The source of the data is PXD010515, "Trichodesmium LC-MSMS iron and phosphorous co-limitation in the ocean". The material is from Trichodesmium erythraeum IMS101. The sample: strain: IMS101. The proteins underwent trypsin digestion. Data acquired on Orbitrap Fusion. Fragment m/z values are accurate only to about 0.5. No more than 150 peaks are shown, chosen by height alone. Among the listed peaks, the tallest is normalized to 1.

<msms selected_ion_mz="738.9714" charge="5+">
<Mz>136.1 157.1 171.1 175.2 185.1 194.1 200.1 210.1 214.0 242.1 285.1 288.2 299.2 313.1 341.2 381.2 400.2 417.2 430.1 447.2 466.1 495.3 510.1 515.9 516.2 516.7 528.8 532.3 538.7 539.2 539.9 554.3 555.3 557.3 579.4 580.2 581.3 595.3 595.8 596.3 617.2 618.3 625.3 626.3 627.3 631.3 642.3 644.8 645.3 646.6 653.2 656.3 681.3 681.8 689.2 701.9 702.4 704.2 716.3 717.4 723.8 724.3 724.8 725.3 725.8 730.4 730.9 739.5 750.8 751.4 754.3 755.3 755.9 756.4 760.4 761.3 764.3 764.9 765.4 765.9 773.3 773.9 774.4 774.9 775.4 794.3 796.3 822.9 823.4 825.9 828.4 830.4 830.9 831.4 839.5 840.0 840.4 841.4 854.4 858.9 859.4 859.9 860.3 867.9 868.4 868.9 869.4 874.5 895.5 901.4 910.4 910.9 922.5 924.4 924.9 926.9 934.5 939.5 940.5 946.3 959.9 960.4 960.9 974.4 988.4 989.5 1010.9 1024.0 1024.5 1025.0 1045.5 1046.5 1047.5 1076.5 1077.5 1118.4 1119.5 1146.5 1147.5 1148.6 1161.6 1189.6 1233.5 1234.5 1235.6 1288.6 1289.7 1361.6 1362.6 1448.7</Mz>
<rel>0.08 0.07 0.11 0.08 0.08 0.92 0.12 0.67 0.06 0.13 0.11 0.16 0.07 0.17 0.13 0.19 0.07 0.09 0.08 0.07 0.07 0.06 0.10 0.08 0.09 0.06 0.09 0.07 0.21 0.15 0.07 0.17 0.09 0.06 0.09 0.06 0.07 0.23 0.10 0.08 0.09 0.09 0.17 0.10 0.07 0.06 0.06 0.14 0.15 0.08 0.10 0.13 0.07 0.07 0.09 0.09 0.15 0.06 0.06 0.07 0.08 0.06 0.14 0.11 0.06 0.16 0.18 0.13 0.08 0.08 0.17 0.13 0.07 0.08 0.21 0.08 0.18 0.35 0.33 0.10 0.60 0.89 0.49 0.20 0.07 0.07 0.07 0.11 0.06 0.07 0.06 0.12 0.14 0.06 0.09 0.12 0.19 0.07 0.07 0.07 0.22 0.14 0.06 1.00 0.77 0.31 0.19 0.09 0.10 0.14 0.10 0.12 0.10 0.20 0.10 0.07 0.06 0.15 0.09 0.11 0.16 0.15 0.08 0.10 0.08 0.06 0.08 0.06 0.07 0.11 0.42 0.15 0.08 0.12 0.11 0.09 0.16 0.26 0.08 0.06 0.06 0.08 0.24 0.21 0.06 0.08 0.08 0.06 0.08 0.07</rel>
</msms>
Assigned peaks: 157.1 [y_1-H2O] | 175.2 [y_1] | 214.0 [b_2] | 288.2 [y_2] | 400.2 [y_3-NH3] | 417.2 [y_3] | 538.7 [b_10²⁺] | 554.3 [y_4] | 595.3 [b_11²⁺] | 625.3 [y_5] | 644.8 [b_12²⁺] | 681.3 [y_13²⁺] | 701.9 [b_13²⁺] | 730.4 [b_14²⁺] | 754.3 [y_6] | 773.3 [y_15²⁺] | 773.9 [b_15²⁺] | 839.5 [b_16²⁺] | 840.4 [b_8] | 841.4 [b_8 13C] | 867.9 [b_17²⁺] | 901.4 [y_7] | 922.5 [y_18²⁺ or b_9-NH3] | 924.4 [b_18²⁺] | 939.5 [b_9] | 940.5 [b_9 13C] | 959.9 [b_19²⁺] | 988.4 [y_8] | 989.5 [y_8 13C] | 1024.0 [b_20²⁺] | 1045.5 [y_9] | 1046.5 [y_9 13C] | 1076.5 [b_10] | 1146.5 [y_10] | 1147.5 [y_10 13C] | 1189.6 [b_11] | 1233.5 [y_11] | 1234.5 [y_11 13C] | 1288.6 [b_12] | 1361.6 [y_13] | 1448.7 [y_14]
Match: GRPTVEAEVHLVNGSMGLAQVPSGASTGSFEAHELR (99%)
Mods: none
Formula: C157H252N48O53S
Calculated monoisotopic mass: 3689.8220 Da
Explained intensity: 36%
Cleavages seen: 28 of 35
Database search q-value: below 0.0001
Protein: Enolase (eno, Q110V4)
Protein positions: 18-53
Taxon: Trichodesmium erythraeum
Neutral mass: 3689.821 Da
Residues the ladder does not order: G1-R2, P3-E8, G24-A25